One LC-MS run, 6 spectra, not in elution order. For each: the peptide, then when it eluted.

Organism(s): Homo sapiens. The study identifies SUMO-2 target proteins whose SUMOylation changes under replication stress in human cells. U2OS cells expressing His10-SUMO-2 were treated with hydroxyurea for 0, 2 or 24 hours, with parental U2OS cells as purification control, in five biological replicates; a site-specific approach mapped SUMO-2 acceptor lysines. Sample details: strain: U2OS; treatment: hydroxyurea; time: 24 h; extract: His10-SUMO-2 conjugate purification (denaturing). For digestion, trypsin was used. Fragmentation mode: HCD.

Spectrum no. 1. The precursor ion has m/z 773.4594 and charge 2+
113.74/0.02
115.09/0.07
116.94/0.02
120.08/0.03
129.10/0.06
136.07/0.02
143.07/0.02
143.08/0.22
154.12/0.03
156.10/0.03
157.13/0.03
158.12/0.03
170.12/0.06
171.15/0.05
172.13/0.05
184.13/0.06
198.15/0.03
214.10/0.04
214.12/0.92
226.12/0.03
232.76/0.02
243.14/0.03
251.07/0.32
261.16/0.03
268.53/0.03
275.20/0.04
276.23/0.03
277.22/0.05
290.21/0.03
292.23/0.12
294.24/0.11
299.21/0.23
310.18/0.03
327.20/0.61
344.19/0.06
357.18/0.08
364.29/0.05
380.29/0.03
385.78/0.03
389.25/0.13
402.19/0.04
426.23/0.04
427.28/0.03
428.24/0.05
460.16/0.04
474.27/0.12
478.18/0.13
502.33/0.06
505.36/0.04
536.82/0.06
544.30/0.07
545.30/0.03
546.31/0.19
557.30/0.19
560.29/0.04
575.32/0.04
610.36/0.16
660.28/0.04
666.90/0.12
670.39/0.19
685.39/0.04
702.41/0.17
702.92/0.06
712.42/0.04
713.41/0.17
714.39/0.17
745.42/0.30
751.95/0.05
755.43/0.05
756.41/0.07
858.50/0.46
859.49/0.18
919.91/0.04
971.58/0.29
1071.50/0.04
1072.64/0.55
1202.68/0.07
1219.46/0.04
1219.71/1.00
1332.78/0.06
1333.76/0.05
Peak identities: 115.09 = a1 | 120.08 = Imm-F | 129.10 = y1-H2O | 143.08 = b1 | 214.12 = b2 | 243.14 = int. NK | 261.16 = int. IF | 275.20 = y2 | 299.21 = a3 | 327.20 = b3 | 357.18 = int. INE | 389.25 = y3 | 474.27 = b4 | 502.33 = y4 | 536.82 = y9++ | 557.30 = b5-H2O | 575.32 = b5 | 610.36 = y10++ | 666.90 = y11++ | 670.39 = b6-H2O | 702.41 = y12++ | 745.42 = y6 | 858.50 = y7 | 971.58 = y8 | 1072.64 = y9 | 1202.68 = y10-NH3 | 1219.71 = y10 | 1332.78 = y11
Match: [+43.0058]-VAIFTLINEINKK
Chance of being right: 0.90
tR = 99.8 min

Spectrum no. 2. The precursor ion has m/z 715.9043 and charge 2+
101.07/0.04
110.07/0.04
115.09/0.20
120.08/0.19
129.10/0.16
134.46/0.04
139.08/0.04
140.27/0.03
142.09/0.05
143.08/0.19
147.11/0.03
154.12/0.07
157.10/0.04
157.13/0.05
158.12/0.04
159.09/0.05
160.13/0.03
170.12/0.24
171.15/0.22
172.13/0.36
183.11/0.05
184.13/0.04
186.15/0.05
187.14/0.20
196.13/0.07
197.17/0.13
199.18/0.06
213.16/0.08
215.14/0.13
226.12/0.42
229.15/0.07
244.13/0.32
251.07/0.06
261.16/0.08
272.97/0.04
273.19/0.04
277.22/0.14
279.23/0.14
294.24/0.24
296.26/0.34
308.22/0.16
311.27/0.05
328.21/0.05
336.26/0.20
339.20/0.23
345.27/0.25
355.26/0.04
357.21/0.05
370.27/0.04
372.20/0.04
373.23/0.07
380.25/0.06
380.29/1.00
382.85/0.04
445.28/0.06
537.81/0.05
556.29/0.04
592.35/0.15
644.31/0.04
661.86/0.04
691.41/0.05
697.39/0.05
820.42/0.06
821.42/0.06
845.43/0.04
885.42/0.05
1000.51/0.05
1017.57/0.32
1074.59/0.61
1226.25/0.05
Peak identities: 101.07 = Imm-Q | 115.09 = a1 | 120.08 = Imm-F | 129.10 = y1-H2O | 143.08 = b1 | 147.11 = y1 | 226.12 = b2-H2O | 244.13 = b2 | 261.16 = y2 | 339.20 = b3-H2O | 357.21 = b3 | 445.28 = y4 | 537.81 = y10++ | 592.35 = y5 | 691.41 = y6 | 1017.57 = y9 | 1074.59 = y10
Match: [+43.0058]-VTLGPTQVFLANK
Chance of being right: 0.99
tR = 75.7 min

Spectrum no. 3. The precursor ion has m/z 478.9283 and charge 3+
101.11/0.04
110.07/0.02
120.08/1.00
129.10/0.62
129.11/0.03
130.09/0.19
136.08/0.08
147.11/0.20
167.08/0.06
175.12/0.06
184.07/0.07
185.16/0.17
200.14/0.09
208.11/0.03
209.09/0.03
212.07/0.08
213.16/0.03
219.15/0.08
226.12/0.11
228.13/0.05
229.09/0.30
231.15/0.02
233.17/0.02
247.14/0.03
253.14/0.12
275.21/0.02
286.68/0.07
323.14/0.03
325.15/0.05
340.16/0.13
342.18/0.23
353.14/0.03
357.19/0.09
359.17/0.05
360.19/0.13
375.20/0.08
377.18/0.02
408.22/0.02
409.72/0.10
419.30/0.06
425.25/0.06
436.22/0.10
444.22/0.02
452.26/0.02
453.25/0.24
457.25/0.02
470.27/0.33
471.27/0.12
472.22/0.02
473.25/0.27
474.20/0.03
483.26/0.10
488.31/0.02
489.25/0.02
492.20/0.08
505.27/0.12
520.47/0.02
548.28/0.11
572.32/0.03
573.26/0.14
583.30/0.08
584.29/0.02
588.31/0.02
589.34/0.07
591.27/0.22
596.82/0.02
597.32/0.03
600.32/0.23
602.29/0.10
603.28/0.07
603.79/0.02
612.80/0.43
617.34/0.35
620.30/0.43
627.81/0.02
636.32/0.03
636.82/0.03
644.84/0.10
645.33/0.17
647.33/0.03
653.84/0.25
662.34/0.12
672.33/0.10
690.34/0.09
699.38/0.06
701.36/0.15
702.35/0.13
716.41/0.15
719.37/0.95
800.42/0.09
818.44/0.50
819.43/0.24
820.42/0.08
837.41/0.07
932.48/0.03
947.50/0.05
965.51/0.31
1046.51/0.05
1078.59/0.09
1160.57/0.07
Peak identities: 101.11 = a1 | 120.08 = Imm-F | 129.10 = y1-H2O | 130.09 = y1-NH3 | 147.11 = y1 | 200.14 = int. NL-CO | 219.15 = int. FV-CO | 226.12 = b2-NH3 | 228.13 = int. NL | 229.09 = int. NN | 247.14 = int. FV | 253.14 = y4++ | 340.16 = b3-NH3 | 342.18 = int. NNL | 357.19 = b3 | 359.17 = int. DRS | 360.19 = y6++ | 375.20 = int. NLF | 409.72 = y7++ | 452.26 = b4-H2O | 453.25 = b4-NH3 | 457.25 = b8-NH3++ | 470.27 = b4 | 473.25 = precursor-NH3+++ | 474.20 = int. DRSD | 483.26 = y8++ | 505.27 = y4 | 588.31 = y10-NH3++ | 589.34 = a5 | 596.82 = y10++ | 597.32 = y10++ M+1 | 600.32 = b5-NH3 | 602.29 = y5-H2O | 603.28 = y5-NH3 | 617.34 = b5 | 620.30 = y5 | 636.32 = b11-NH3++ | 644.84 = b11++ | 645.33 = y11-NH3++ | 653.84 = y11++ | 699.38 = b6-NH3 | 701.36 = y6-H2O | 716.41 = b6 | 719.37 = y6 | 800.42 = y7-H2O | 818.44 = y7 | 947.50 = y8-H2O | 965.51 = y8 | 1078.59 = y9
Match: KNNLFVVDRSDK
Chance of being right: 0.99
tR = 31.4 min

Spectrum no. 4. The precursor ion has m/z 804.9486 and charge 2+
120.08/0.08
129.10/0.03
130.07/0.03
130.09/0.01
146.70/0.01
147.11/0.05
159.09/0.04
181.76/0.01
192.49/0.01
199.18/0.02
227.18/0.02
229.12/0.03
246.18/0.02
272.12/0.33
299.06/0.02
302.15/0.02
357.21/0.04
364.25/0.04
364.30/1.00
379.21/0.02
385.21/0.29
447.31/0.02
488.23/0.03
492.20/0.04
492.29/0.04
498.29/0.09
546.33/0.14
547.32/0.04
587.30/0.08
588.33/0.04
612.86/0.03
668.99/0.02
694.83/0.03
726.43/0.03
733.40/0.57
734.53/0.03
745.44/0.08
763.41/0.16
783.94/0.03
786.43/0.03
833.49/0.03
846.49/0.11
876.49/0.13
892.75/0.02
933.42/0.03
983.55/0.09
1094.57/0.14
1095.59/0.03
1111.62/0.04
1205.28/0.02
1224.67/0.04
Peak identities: 120.08 = Imm-F | 129.10 = y1-H2O | 130.09 = y1-NH3 | 147.11 = y1 | 159.09 = Imm-W | 199.18 = int. LI-CO | 227.18 = int. LI | 246.18 = y2 | 272.12 = b2 | 302.15 = int. PGF | 357.21 = a3 | 385.21 = b3 | 488.23 = int. PGFW | 498.29 = b4 | 587.30 = int. PGFWV | 733.40 = y6 | 763.41 = b6 | 846.49 = y7 | 876.49 = b7 | 983.55 = y8 | 1094.57 = y9-NH3 | 1111.62 = y9 | 1224.67 = y10
Match: [+43.0058]-DLIIQHIPGFWVK
Chance of being right: 0.99
tR = 91.4 min

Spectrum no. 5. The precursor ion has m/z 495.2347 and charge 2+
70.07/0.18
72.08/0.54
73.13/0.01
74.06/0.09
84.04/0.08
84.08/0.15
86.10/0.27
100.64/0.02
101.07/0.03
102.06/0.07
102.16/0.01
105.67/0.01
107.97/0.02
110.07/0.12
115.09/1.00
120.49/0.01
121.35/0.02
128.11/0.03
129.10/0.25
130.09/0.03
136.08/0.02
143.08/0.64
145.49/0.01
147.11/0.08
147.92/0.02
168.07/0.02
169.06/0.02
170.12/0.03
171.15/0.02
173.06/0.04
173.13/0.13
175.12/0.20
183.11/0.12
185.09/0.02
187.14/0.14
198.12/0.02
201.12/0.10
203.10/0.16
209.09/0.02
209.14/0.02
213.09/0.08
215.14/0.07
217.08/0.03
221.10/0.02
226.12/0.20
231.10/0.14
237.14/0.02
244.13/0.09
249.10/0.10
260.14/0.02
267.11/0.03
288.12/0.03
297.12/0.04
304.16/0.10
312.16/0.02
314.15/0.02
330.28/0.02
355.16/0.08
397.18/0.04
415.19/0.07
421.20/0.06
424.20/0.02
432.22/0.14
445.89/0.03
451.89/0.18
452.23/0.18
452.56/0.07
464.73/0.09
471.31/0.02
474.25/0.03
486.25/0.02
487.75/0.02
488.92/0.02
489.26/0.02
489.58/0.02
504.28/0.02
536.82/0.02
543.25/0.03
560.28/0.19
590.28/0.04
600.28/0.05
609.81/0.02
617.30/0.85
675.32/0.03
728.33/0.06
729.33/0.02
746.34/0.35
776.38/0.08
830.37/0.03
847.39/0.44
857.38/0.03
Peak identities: 72.08 = Imm-V | 74.06 = Imm-T | 84.04 = Imm-E-H2O | 101.07 = Imm-Q | 102.06 = Imm-E | 115.09 = a1 | 143.08 = b1 | 175.12 = y1 | 203.10 = int. TE-CO | 213.09 = int. TE-H2O | 226.12 = b2-H2O | 231.10 = int. TE | 244.13 = b2 | 288.12 = int. TEG | 304.16 = y2 | 314.15 = int. GQQ | 355.16 = b3-H2O | 415.19 = y3-NH3 | 424.20 = y7++ | 432.22 = y3 | 543.25 = y4-NH3 | 560.28 = y4 | 600.28 = y5-NH3 | 617.30 = y5 | 728.33 = y6-H2O | 746.34 = y6 | 830.37 = y7-NH3 | 847.39 = y7
Match: [+43.0058]-VTEGQQER
Chance of being right: 0.99
tR = 20.7 min

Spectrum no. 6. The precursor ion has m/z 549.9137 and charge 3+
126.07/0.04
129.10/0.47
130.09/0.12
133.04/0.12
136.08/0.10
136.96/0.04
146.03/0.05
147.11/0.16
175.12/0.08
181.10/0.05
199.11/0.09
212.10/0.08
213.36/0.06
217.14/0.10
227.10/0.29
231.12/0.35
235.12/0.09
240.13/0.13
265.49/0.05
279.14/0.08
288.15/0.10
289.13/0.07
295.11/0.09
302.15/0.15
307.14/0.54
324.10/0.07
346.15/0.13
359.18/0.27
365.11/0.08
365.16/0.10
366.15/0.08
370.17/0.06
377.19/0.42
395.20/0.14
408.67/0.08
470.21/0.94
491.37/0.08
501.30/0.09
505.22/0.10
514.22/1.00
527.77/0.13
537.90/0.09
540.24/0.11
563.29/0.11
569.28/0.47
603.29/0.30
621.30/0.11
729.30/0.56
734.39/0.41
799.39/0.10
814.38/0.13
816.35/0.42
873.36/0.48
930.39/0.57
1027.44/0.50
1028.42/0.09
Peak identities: 129.10 = y1-H2O | 130.09 = y1-NH3 | 133.04 = Imm-C(cam) | 136.08 = Imm-Y | 147.11 = y1 | 199.11 = int. PE-CO | 212.10 = int. PGG | 227.10 = int. PE | 235.12 = int. HP | 240.13 = b2-H2O | 289.13 = y2-H2O | 302.15 = b5-H2O++ | 307.14 = y2 | 324.10 = int. YC[+57.0215] | 365.16 = y5++ | 377.19 = b3-H2O | 395.20 = b3 | 408.67 = y6++ | 470.21 = y3 | 505.22 = y9-H2O++ | 514.22 = y9++ | 540.24 = b10++ | 569.28 = y4 | 603.29 = b5-H2O | 621.30 = b5 | 729.30 = y5 | 814.38 = b8-H2O | 816.35 = y6 | 873.36 = y7 | 930.39 = y8 | 1027.44 = y9
Match: EKHPEPGGSC[+57.0215]VYC[+57.0215]K
Chance of being right: 0.99
tR = 19.4 min